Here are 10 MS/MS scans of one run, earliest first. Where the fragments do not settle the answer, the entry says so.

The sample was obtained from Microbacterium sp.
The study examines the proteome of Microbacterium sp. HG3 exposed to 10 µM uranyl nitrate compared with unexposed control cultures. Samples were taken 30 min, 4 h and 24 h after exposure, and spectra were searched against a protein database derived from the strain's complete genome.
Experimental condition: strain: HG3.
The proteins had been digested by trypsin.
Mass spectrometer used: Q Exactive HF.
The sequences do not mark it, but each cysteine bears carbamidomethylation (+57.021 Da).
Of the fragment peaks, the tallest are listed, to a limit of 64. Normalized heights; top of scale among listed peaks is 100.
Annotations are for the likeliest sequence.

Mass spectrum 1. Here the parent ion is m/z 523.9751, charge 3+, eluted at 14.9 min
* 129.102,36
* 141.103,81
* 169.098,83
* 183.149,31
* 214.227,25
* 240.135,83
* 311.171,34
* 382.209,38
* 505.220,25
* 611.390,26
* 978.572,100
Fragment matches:
- y6, 611.390
- y10, 978.572
- b2 +PA, 169.098
- b3 +A, 240.135
- b4 +A, 311.171
- b5 +A, 382.209
- y1-H2O, 129.102
- a2, 141.103
Top candidate: PAAAAPIPAQAPKPAAK
Match probability: 90%
Runners-up: none in contention
Modified residues: none | Chemical formula: C72H120N20O19 | Share of listed intensity explained: 86% | Precursor neutral mass: 1568.903 Da | Order not fixed by the main ion series: P1-A2, P6-I7, P8-A11, P12-K17

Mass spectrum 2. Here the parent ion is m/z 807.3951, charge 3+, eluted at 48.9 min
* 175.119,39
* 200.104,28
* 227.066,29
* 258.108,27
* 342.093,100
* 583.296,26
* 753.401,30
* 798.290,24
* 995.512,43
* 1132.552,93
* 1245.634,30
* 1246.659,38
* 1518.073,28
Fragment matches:
- y1 +R, 175.119
- y5, 583.296
- y7 +AV, 753.401
- y9 +NQ, 995.512
- y10 +H, 1132.552
- y11 +L, 1245.634
- b2-NH3, 227.066
- b3-NH3, 342.093
- b7-NH3, 798.290
- internal-AQ, 200.104
- internal-QE, 258.108
Top candidate: QDDAQQEFLVLHNQAVAHAER as its M+1 isotope
Match probability: 45%
Runners-up: Q(+0.98)DDAQQEFLVLHNQAVAHAER - 30%; QDDAQ(+0.98)QEFLVLHNQAVAHAER - 5%; QDDAQQ(+0.98)EFLVLHNQAVAHAER - 5%
Deamidation and a 13C precursor both add about 1 Da.
Precursor neutral mass: 2419.163 Da (M+1 peak)

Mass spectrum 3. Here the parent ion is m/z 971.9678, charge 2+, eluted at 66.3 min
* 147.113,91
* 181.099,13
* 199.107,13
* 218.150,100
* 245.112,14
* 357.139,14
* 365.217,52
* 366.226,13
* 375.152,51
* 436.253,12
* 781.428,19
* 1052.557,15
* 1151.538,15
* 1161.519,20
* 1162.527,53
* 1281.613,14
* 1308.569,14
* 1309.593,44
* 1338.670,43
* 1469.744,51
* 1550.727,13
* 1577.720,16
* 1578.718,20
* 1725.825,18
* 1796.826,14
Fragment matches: -
Top candidate: not identified
Precursor neutral mass: 1941.921 Da

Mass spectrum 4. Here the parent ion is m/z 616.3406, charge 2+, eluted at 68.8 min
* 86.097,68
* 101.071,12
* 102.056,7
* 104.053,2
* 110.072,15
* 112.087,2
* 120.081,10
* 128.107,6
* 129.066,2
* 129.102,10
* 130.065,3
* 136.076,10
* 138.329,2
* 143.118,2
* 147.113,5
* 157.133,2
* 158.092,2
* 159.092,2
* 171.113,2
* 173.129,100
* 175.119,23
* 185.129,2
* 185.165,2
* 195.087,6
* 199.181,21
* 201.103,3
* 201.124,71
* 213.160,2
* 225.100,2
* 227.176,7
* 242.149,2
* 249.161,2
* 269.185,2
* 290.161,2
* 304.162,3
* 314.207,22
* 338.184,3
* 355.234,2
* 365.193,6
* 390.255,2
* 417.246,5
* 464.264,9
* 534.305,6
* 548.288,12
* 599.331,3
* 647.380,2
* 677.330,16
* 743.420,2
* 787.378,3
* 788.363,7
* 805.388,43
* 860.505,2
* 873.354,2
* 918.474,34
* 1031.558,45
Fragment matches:
- y1 +R, 175.119
- y2 +Q(+0.98), 304.162
- y3 +I, 417.246
- y4 +M, 548.288
- y5 +E, 677.330
- y6 +Q, 805.388
- y7 +I, 918.474
- y8 +L, 1031.558
- b2 +TV, 201.124
- b3 +L, 314.207
- y1-NH3, 158.092
- y6-H2O, 787.378
- y6-NH3, 788.363
- a2, 173.129
- internal-VL-CO, 185.165
- internal-LI-CO, 199.181
- internal-VL, 213.160
- internal-LI, 227.176
- internal-IQ, 242.149
- internal-LIQ, 355.234
- imm L/I, 86.097
- imm Q, 101.071
- imm E, 102.056
- imm M, 104.053
- imm R-NH3, 112.087
Top candidate: TVLIQEMIQ(+0.98)R
Match probability: 99%
Runners-up: none in contention
Modified residues: deamidation on Q9 | Chemical formula: C53H94N14O17S | Share of listed intensity explained: 80% | Precursor neutral mass: 1230.667 Da | Order not fixed by the main ion series: T1-V2

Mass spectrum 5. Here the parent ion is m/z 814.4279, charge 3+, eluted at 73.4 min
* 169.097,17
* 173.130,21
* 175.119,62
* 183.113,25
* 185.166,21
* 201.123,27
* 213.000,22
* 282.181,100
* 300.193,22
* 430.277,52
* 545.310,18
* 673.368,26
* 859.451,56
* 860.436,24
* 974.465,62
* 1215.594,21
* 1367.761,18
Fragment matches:
- y1 +R, 175.119
- y4 +AAI, 430.277
- y5 +D, 545.310
- y6 +Q, 673.368
- y7 +W, 859.451
- y8 +D, 974.465
- y11 +AAV, 1215.594
- b2 +VT, 201.123
- b3 +V, 300.193
- b2-H2O, 183.113
- b3-H2O, 282.181
- a2, 173.130
Top candidate: VTVLLAADRNGDAAVDWQDAAIR as its M+1 isotope
Match probability: 85%
Runners-up: VTVLLAADRN(+0.98)GDAAVDWQDAAIR - 5%
Deamidation and a 13C precursor both add about 1 Da.
Modified residues: none | Chemical formula: C105H170N32O35 | Share of listed intensity explained: 83% | Precursor neutral mass: 2440.262 Da (M+1 peak) | Order not fixed by the main ion series: V1-T2, L4-D12, A13-V15, A20-I22

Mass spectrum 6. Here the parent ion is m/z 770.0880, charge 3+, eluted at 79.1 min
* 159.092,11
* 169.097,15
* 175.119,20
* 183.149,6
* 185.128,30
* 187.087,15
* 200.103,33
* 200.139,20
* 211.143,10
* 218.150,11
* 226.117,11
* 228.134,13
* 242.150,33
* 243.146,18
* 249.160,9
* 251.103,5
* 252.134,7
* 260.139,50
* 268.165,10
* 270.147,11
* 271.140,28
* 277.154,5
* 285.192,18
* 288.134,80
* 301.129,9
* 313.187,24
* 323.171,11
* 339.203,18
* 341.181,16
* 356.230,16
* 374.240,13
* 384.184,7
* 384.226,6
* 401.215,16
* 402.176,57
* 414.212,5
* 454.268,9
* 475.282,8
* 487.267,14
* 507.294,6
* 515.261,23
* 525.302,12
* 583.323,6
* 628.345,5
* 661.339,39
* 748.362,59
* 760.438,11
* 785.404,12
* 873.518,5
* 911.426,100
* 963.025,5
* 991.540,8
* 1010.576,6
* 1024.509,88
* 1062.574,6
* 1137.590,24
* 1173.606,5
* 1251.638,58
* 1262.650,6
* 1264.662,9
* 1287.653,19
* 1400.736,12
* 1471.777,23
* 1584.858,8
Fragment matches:
- y2 +AK, 218.150
- y4 +GV, 374.240
- y5 +T, 475.282
- y7 +VW, 760.438
- y8 +L, 873.518
- y9 +H, 1010.576
- y10 +M(+31.99), 1173.606
- y11 +N, 1287.653
- y12 +I, 1400.736
- y13 +A, 1471.777
- y14 +L, 1584.858
- y18²⁺, 963.025
- y21²⁺ +GAA, 1062.574
- b2 +LA, 185.128
- b3 +G, 242.150
- b4 +A, 313.187
- b5 +A, 384.226
- y2-H2O, 200.139
- y4-H2O, 356.230
- a4, 285.192
- imm W, 159.092
Top candidate: LAGAAPATALAINM(+31.99)HLVWTGVAK
Match probability: 90%
Runners-up: none in contention
Modified residues: dioxidation on M14 | Chemical formula: C104H170N28O29S | Share of listed intensity explained: 23% | Precursor neutral mass: 2307.242 Da | Order not fixed by the main ion series: L1-A2, P6-A9, V17-W18, G20-V21, A22-K23

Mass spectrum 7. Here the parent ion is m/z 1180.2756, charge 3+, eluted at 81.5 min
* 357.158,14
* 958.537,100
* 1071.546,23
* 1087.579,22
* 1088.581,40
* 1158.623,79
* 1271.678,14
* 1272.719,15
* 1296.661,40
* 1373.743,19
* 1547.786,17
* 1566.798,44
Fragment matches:
- y10, 958.537
- y11 +E, 1087.579
- y12 +A, 1158.623
- y13 +I, 1271.678
- b9, 1071.546
- b11 +PQ, 1296.661
- b14-H2O, 1547.786
- internal-PMQ, 357.158
- y11 M+1, 1088.581
Top candidate: IIRDALMEEPQPATPMQATATIAEPVAGSIATSR as its M+2 isotope
Match probability: 55%
Runners-up: none in contention
Precursor neutral mass: 3537.805 Da (M+2 peak)

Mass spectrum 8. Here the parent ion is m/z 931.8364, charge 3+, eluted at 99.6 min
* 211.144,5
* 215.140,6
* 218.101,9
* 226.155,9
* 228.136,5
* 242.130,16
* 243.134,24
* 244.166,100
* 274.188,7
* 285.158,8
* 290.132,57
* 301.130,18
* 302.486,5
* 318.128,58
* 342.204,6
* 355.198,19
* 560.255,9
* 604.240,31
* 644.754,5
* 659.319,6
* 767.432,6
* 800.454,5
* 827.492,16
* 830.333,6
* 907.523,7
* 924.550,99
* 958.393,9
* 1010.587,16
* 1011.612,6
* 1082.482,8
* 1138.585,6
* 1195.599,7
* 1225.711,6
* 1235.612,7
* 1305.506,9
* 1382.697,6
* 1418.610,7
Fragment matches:
- y2 +PK, 244.166
- y8, 800.454
- y10 +PL, 1010.587
- b2 +WM, 318.128
- b4 +IE, 560.255
- b5 +V, 659.319
- b12, 1382.697
- y2-H2O, 226.155
- y3-H2O, 355.198
- a2, 290.132
- internal-PL, 211.144
- internal-LT, 215.140
- internal-VQ, 228.136
- internal-IE, 243.134
- internal-VQG, 285.158
- internal-IEV, 342.204
Top candidate: WMIEVQGVPADRVVMAPLGGLTVEPK as its M+1 isotope
Match probability: 90%
Runners-up: none in contention
Modified residues: none | Chemical formula: C126H206N32O35S2 | Share of listed intensity explained: 54% | Precursor neutral mass: 2792.487 Da (M+1 peak) | Order not fixed by the main ion series: W1-M2, I3-E4, Q6-R12, V13-A16, P17-L18, G19-E24, P25-K26

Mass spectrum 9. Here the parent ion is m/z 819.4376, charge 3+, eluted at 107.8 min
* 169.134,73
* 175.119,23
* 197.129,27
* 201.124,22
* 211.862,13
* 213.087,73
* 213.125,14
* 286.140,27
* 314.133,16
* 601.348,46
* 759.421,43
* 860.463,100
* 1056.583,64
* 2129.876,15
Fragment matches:
- y1 +R, 175.119
- y5, 601.348
- y7 +GT, 759.421
- y8 +T, 860.463
- y10 +PV, 1056.583
- b3 +IGD, 286.140
- internal-PV-CO, 169.134
- internal-PV, 197.129
- internal-VT, 201.124
- internal-PD, 213.087
- internal-TPD, 314.133
Top candidate: IGDVFGIDAVVTPDPVTGTPMVVR as its M+1 isotope
Match probability: 90%
Runners-up: none in contention
Modified residues: none | Chemical formula: C110H179N27O34S | Share of listed intensity explained: 92% | Precursor neutral mass: 2455.291 Da (M+1 peak) | Order not fixed by the main ion series: I1-D3, V4-D14, P15-V16, G18-T19, P20-V23

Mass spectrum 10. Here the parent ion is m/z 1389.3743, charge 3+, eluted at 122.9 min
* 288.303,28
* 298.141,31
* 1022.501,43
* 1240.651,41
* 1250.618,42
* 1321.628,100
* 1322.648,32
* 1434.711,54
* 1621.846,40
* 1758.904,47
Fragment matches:
- y9, 1022.501
- y11 +DL, 1250.618
- y12 +A, 1321.628
- y13 +I, 1434.711
- b13, 1240.651
- internal-PAE, 298.141
Top candidate: EAVTALGGDANKINPLSPAEMVIDHSVIADLFGSENALER as its M+2 isotope
Match probability: 55%
Runners-up: none in contention
Precursor neutral mass: 4165.101 Da (M+2 peak)